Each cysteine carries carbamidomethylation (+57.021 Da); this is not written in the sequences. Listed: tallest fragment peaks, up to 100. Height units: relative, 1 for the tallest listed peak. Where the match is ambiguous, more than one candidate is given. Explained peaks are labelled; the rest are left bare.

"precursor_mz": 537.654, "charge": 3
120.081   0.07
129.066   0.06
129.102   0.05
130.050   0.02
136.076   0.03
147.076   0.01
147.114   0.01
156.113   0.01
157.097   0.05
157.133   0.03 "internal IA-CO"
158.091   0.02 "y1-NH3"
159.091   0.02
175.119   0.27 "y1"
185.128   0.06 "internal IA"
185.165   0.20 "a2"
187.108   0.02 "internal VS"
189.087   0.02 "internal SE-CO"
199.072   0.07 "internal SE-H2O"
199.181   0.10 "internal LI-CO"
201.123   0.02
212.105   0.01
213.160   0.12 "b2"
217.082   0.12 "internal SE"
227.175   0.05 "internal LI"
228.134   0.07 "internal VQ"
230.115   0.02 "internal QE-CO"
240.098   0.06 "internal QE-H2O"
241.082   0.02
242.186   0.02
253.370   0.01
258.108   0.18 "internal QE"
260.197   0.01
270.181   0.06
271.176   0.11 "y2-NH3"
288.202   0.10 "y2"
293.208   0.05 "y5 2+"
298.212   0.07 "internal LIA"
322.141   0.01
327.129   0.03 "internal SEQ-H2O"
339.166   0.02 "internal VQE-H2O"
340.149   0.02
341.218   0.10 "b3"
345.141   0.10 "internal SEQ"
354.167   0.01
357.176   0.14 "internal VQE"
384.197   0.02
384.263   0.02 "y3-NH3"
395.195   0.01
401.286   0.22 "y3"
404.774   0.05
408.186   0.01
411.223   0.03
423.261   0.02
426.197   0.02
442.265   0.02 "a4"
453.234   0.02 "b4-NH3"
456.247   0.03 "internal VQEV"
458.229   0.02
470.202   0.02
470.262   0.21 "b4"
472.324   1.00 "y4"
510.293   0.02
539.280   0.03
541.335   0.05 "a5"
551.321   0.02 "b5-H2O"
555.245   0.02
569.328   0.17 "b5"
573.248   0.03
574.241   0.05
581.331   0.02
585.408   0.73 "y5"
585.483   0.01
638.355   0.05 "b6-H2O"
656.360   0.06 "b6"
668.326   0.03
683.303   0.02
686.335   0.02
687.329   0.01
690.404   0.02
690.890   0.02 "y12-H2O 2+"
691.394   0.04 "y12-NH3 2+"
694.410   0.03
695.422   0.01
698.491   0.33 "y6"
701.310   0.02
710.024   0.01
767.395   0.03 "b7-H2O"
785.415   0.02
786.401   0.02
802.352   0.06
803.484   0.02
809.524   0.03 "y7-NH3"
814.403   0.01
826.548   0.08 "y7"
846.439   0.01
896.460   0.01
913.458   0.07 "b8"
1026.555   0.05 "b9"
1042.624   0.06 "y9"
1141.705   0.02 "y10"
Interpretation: IVQEVSEQLIALLR [0.99]
Theoretical neutral mass: 1609.9403 Da; Intensity explained: 81%; Backbone bonds with an ion: 12 of 13; From protein: Vitellogenin (NEMVEDRAFT_v1g205229, A7S177); Location: 859-872; Organism: Nematostella vectensis; Order taken from the database: I1-V2

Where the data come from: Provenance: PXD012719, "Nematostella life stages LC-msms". Species sampled: Nematostella vectensis. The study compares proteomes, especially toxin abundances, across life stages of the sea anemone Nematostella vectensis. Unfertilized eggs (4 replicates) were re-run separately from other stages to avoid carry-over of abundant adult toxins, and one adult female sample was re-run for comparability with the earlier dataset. The proteins were cleaved with trypsin. Recorded with HCD fragmentation (instrument: Q Exactive).